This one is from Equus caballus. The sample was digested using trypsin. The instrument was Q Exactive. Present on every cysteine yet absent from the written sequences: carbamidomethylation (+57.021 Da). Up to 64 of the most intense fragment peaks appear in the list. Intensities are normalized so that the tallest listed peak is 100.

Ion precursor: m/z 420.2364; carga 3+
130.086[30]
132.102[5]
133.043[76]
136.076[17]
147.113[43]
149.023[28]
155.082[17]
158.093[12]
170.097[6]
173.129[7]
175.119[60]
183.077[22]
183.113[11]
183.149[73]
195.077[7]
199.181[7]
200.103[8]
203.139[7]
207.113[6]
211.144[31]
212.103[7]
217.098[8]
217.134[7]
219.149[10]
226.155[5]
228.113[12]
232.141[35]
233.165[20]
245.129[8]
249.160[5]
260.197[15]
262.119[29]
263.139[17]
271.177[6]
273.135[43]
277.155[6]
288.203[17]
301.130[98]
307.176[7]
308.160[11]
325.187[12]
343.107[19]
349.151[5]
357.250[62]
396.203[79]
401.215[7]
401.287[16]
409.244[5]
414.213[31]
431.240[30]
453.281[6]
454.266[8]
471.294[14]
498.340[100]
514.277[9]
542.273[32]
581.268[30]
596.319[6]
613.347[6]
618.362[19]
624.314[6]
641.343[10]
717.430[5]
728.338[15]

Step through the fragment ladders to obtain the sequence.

With a charge of 3+, the precursor at m/z 420.2364 amounts to 1257.687 Da as a neutral molecule.

y series read C-terminus first; origin at water plus a proton (19.018):
y1 147.113: +128.095 = K
y2 260.197: +113.084 = L/I
y3 357.250: +97.053 = P
y4 471.294: +114.044 = N
y5 618.362: +147.068 = F
y6 717.430: +99.068 = V
Mass difference, last y ion to MH+: 541.26 = an unassigned stretch

b ions in order from the N-terminus, measured from a proton (1.007):
b2 301.130: +300.123 = a gap, perhaps H + Y, or N + W
b3 414.213: +113.083 = L/I
b4 542.273: +128.060 = Q
b5 641.343: +99.070 = V

From these steps alone: [300.123 Da]LQVFNPLK. Any L could be I.

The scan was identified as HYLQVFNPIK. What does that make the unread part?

300.123 = HY (calculated 300.122)
Peptide mass: 1257.687 Da (calculated).

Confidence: very high
Annotated peaks: y1-NH3 (130.086); Y immonium (136.076); y1 (147.113); y2 (260.197); a2 (273.135); b2 (301.130); int NPI (325.187); y3 (357.250); b3-H2O (396.203); b3 (414.213); y4-H2O (453.281); y4-NH3 (454.266); y4 (471.294); a4 (514.277); b4 (542.273); a5 (613.347); y5 (618.362); b5-NH3 (624.314); b5 (641.343); y6 (717.430)